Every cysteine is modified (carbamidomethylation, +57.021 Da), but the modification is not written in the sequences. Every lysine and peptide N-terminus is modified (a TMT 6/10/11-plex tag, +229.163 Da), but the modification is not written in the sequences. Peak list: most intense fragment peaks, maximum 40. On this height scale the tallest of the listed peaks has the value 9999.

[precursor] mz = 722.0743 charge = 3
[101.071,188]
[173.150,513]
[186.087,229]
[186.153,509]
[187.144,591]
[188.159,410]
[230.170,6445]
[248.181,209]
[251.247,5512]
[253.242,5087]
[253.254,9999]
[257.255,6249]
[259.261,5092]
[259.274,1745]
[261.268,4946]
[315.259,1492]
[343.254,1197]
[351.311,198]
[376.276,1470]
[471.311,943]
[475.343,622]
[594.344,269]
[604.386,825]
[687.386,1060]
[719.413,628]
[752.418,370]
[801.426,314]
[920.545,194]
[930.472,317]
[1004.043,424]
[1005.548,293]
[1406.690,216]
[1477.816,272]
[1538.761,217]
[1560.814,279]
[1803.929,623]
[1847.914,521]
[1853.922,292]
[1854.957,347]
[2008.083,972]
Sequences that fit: {"IQTDNESAKDEVK": 0.99}
Formula: C84[13C]12H161N20[15N]3O32
Monoisotopic mass: 2163.1992 Da
Precursor error: +0.9 ppm
Share of listed intensity explained: 26%
Bonds covered: 9 of 12
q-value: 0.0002
Source protein: Kinesin-like protein (MGAL_10B045046, A0A8B6GL53)
Position in protein: 486-498
Protein's organism: Mytilus galloprovincialis
Precursor neutral mass: 2163.201 Da
Order not shown by the fragments: T3-D4, S7-K9
Assigned peaks:
* 376.276 = y1
* 475.343 = y2
* 604.386 = y3
* 719.413 = y4
* 1477.816 = y9
* 343.254 = b1
* 471.311 = b2
* 687.386 = b4
* 801.426 = b5
* 930.472 = b6
* 1560.814 = b10
* 315.259 = a1
* 101.071 = imm Q
* 230.170 = intact tag

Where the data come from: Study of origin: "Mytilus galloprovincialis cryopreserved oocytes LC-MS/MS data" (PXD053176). Organism: Mytilus galloprovincialis. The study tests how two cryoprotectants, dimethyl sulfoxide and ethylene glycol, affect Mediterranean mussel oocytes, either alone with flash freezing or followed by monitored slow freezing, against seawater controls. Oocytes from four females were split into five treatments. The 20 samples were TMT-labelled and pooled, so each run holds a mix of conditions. Sample details: material: oocytes; multiplexed conditions: seawater control, DMSO 1.5 M, ethylene glycol 1.5 M, each cryoprotectant with flash freezing or monitored slow freezing; fraction: 3. The peptides come from proteins digested with trypsin. The mass spectrometer was LTQ Orbitrap Elite.